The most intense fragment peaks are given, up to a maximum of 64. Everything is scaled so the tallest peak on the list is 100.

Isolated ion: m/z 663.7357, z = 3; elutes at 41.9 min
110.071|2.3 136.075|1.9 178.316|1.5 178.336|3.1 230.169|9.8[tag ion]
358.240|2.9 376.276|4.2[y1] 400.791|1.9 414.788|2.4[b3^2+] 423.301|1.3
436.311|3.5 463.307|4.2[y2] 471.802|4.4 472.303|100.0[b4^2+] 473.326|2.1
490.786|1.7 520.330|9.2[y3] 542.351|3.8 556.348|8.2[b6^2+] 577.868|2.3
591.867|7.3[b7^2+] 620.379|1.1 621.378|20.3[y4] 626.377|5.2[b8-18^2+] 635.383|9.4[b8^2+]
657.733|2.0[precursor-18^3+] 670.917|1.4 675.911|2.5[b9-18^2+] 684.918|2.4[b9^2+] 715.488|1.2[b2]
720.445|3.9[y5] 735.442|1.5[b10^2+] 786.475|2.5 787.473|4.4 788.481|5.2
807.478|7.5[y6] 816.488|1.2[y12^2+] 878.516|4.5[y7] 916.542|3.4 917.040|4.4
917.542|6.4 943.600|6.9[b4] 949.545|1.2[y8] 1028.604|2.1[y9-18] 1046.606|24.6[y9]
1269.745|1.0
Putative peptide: [TMT6plex]-QK[TMT6plex]LDPAASVTGSK[TMT6plex] (confidence 0.99)
Modified residues: a TMT 6/10/11-plex tag on the N-terminus, a TMT 6/10/11-plex tag on K2 and a TMT 6/10/11-plex tag on K13
Formula: C79[13C]12H156N19[15N]3O26
Matched intensity: 79%
Bonds covered: 12 of 12
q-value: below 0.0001
Species: Homo sapiens
Order taken from the database: none

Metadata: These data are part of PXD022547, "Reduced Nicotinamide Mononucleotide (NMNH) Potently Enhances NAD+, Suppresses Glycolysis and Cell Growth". Organism: Homo sapiens. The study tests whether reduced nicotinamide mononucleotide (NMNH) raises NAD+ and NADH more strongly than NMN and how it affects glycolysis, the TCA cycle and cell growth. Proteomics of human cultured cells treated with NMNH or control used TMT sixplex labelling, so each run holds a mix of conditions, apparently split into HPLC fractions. Sample details: material: cultured cells. Digestion protease: trypsin. The fragmentation method was HCD, and the measurements were made on Orbitrap Fusion Lumos.